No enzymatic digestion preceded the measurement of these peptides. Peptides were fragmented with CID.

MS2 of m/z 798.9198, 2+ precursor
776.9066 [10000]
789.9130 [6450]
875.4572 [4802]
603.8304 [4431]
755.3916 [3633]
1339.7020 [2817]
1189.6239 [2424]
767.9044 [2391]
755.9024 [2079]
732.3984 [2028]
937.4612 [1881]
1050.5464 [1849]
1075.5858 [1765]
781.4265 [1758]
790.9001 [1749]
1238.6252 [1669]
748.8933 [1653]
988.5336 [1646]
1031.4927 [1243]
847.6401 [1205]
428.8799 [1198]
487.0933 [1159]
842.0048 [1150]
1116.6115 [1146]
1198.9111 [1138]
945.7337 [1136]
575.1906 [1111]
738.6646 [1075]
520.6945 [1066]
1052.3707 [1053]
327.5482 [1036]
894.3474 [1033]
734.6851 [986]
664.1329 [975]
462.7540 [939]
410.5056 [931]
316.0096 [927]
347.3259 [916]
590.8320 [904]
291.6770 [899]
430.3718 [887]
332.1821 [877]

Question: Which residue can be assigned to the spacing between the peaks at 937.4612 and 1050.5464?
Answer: Observed 113.0852, residue mass 113.0841, matched to leucine or isoleucine (L/I).

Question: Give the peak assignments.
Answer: 875.4572: y9, 988.5336: y10 +L, 1075.5858: y11 +S, 1238.6252: y12 +Y, 1339.7020: y13 +T, 937.4612: b9, 1050.5464: b10 +L, 603.8304: b11(2+) +R, 1189.6239: b11-NH3, 789.9130: p-H2O(2+)

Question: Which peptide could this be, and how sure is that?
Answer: TRTYSLGSALRPSTS
Match probability: 99%

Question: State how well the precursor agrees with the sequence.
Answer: Since the calculated m/z is 798.9206, the error works out to -1.1 ppm.